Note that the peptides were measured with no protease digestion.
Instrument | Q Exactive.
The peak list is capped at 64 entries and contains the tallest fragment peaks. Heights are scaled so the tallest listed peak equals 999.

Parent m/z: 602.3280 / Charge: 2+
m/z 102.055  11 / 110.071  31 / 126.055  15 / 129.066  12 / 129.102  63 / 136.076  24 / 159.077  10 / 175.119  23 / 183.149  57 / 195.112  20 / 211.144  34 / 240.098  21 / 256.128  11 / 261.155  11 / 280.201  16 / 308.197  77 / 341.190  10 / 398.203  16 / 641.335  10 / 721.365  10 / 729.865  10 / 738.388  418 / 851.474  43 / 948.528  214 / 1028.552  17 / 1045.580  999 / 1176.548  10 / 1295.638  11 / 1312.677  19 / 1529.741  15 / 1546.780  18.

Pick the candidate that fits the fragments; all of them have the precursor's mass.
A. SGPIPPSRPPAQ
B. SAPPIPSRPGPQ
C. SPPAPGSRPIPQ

Result: B, SAPPIPSRPGPQ.

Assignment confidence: near certain, 99%
Explained peaks: 129.066 = y1-H2O, 159.077 = b2, 183.149 = int PI-CO, 195.112 = int PP, 211.144 = int PI, 256.128 = b3, 308.197 = int PPI, 398.203 = y4, 641.335 = y6, 721.365 = y7-NH3, 738.388 = y7, 851.474 = y8, 948.528 = y9, 1028.552 = y10-NH3, 1045.580 = y10